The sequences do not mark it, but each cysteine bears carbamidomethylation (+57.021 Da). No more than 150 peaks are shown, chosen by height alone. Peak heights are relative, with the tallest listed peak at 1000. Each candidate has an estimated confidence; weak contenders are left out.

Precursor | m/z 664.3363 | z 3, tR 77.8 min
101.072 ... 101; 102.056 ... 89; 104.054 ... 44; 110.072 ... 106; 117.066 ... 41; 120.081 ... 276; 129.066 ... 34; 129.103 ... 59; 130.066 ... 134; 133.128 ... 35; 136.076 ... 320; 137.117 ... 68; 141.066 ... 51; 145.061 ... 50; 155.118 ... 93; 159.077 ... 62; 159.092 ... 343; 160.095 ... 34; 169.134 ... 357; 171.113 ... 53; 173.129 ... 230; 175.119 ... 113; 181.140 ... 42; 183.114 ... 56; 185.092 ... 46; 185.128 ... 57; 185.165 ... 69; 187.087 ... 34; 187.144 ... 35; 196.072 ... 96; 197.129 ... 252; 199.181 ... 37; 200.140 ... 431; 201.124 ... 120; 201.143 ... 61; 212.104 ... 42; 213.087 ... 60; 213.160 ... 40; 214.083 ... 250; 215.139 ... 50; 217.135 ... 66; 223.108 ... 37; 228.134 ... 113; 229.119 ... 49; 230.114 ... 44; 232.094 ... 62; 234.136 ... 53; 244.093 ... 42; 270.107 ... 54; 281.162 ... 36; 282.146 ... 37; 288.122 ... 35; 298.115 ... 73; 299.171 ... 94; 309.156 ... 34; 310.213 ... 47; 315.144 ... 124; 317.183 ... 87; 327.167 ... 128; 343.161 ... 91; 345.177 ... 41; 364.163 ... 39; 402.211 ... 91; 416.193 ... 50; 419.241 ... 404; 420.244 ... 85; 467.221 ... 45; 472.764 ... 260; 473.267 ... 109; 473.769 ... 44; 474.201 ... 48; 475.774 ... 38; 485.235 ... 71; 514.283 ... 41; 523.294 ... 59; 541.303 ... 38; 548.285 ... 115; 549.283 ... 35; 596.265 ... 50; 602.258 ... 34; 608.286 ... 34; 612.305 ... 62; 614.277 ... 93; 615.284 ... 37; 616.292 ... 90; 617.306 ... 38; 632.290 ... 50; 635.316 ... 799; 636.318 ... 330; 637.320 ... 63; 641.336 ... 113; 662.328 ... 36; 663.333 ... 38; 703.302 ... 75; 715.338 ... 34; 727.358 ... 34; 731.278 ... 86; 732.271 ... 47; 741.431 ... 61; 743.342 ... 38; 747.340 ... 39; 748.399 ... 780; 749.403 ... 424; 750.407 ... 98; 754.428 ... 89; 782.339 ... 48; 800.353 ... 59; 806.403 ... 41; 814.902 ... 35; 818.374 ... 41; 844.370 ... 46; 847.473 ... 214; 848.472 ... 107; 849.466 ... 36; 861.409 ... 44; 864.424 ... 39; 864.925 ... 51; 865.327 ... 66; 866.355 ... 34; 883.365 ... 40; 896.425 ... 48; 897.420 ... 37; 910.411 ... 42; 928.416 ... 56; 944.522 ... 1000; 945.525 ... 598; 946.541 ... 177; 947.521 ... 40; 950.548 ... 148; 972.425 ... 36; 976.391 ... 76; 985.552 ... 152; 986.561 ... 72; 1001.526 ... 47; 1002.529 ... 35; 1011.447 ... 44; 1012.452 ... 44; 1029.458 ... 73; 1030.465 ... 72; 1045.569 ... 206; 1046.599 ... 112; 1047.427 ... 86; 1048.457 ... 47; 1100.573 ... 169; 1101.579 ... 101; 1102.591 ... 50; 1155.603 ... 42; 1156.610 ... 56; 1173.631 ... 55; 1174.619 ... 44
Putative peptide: GSSLGTEWQTPVISEPFR
Certainty: almost certain, 99%
Mods: none
Error: +3.7 ppm
Share of listed intensity explained: 63%
Fragment assignments: 101.072 = Q immonium, 102.056 = E immonium, 117.066 = a2, 120.081 = F immonium, 141.066 = internal GT-H2O, 145.061 = b2, 159.077 = internal GT, 159.092 = W immonium, 160.095 = W immonium M+1, 169.134 = internal PV-CO, 171.113 = internal LG, 173.129 = internal SL-CO, 175.119 = y1, 183.114 = internal SL-H2O, 185.165 = internal VI-CO, 197.129 = internal PV, 201.124 = internal SL, 212.104 = internal QT-H2O, 213.160 = internal VI, 214.083 = b3-H2O, 230.114 = internal QT, 232.094 = b3, 270.107 = internal GTE-H2O, 288.122 = internal GTE, 309.156 = y5-H2O++, 310.213 = internal PVI, 315.144 = internal WQ, 317.183 = a4, 327.167 = b4-H2O, 345.177 = b4, 402.211 = y3-NH3, 416.193 = internal WQT, 419.241 = y3, 420.244 = y3 M+1, 472.764 = y8++, 473.267 = y8++ M+1, 473.769 = y8++ M+2, 474.201 = internal GTEW, 485.235 = b6-H2O, 514.283 = y9-H2O++, 523.294 = y9++, 548.285 = y4, 614.277 = b7-H2O, 615.284 = b7-H2O M+1, 617.306 = y5-H2O, 632.290 = b7, 635.316 = y5, 636.318 = y5 M+1, 637.320 = y5 M+2, 748.399 = y6, 749.403 = y6 M+1, 750.407 = y6 M+2, 800.353 = b8-H2O, 814.902 = y14-H2O++, 818.374 = b8, 847.473 = y7, 848.472 = y7 M+1, 928.416 = b9-H2O, 944.522 = y8, 945.525 = y8 M+1, 1029.458 = b10-H2O, 1030.465 = b10-H2O M+1, 1045.569 = y9, 1156.610 = y10-NH3, 1173.631 = y10

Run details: The sample was obtained from Homo sapiens. Recorded for this sample: extract: whole proteome; method: triplex SILAC (light/medium/heavy), basic reversed-phase fractionation, Q Exactive; silac mix: light DMSO, medium lenalidomide 1 uM, heavy lenalidomide 10 uM; fraction: 11. The proteins underwent trypsin digestion. Acquired with HCD fragmentation.